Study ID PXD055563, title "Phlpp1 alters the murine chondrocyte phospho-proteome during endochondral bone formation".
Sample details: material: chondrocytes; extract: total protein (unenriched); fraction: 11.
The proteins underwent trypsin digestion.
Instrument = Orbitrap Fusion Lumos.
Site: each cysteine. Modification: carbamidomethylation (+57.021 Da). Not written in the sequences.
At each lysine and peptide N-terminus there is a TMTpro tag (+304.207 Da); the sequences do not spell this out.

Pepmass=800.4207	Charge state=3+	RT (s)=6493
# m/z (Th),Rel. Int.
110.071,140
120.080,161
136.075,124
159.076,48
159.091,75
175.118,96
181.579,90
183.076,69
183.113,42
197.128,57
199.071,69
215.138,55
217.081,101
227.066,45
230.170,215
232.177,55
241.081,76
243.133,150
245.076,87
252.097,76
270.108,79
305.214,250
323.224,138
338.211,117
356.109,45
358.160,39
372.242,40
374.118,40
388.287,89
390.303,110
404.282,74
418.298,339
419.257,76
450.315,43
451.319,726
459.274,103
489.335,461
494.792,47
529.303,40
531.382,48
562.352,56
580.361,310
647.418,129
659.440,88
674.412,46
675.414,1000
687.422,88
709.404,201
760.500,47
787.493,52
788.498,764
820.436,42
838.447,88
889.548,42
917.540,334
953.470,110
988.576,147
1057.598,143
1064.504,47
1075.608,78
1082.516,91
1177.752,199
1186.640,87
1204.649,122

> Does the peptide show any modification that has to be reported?
No modifications to list.

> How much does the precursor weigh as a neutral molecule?
Taking the proton mass 1.00728 off the m/z and then multiplying by 3 gives 2398.240 Da.

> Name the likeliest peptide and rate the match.
LAWLEASEIEDEEEK (confidence 0.99)

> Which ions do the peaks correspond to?
159.076 (int AS), 159.091 (imm(W)), 199.071 (int SE-H2O), 215.138 (int LE-CO), 217.081 (int SE), 227.066 (int ED-H2O), 243.133 (int LE), 245.076 (int ED), 305.214 (intact tag), 356.109 (int EDE-H2O), 358.160 (int IED), 374.118 (int EDE), 390.303 (a1), 418.298 (b1), 451.319 (y1), 489.335 (b2), 562.352 (y2-H2O), 580.361 (y2), 647.418 (a3), 675.414 (b3), 709.404 (y3), 760.500 (a4), 788.498 (b4), 820.436 (y4-H2O), 838.447 (y4), 889.548 (a5), 917.540 (b5), 953.470 (y5), 988.576 (b6), 1057.598 (b7-H2O), 1064.504 (y6-H2O), 1075.608 (b7), 1082.516 (y6), 1186.640 (b8-H2O), 1204.649 (b8)